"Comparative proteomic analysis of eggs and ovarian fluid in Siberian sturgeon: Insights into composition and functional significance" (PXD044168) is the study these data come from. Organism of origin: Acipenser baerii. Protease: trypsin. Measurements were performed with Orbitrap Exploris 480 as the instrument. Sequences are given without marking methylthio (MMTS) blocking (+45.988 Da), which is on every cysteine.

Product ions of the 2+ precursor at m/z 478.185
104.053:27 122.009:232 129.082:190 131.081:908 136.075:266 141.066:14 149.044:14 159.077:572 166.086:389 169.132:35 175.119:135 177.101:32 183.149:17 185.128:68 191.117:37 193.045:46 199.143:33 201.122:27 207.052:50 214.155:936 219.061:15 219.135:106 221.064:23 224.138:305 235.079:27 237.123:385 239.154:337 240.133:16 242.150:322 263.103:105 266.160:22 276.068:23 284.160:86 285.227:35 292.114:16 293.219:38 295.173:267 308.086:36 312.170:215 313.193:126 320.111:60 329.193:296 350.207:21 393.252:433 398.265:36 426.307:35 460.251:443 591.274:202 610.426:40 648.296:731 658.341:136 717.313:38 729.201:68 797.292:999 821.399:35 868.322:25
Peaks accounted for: 175.119 (y1) | 329.193 (y3) | 591.274 (y5) | 648.296 (y6) | 797.292 (y7) | 868.322 (y8) | 159.077 (b2) | 312.170 (y3-NH3) | 141.066 (b2-H2O) | 131.081 (a2) | 320.111 (CGI internal)
Proposed peptides:
- SACGICPGR [confident]
Chemical formula: C35H62N12O11S4
Explained intensity: 41%
Backbone bonds with an ion: 6 of 8
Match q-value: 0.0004
Observed mass: 954.355 Da
Stretches of unproven order: I5-C6, P7-G8